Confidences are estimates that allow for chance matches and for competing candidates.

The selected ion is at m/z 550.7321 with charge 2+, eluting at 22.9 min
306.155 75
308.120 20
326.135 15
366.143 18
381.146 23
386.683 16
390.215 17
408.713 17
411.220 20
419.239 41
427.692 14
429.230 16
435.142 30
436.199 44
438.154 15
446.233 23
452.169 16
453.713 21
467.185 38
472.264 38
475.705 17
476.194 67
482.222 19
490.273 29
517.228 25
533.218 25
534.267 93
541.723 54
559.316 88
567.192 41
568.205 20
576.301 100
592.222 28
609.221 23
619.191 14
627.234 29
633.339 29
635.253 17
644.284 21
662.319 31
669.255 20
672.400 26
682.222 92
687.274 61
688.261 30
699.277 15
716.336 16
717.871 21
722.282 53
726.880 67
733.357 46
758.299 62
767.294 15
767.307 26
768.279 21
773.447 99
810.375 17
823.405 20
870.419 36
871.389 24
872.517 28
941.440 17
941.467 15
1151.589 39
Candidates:
#1 DNLAEDIMR with an aluminium ion in place of three protons (+23.958 Da) (unlocalised) - strong, 90%
Protein: Vimentin (VIM, P08670); Location: 176-184; Protein's organism: Homo sapiens
Annotation: y2 = 306.155, y3 = 419.239, y4 = 534.267, y5 = 687.274, y6 = 758.299, y7 = 871.389, y7^2 = 436.199, b5 = 567.192, b6 = 682.222, y5-H2O = 669.255, y7-NH3^2 = 427.692, b3-NH3 = 326.135, parent-H2O^2 = 541.723, internal NLAE[+23.9581] = 452.169

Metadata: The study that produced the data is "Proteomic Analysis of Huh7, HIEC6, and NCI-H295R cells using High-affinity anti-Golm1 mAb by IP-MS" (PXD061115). The biological material was derived from Homo sapiens. Experimental condition: strain: NCI-H295R; treatment: control IgG pull-down; extract: immunoprecipitation. Proteolysis was carried out with trypsin. Tandem mass spectra were obtained on Bruker Daltonics timsTOF series.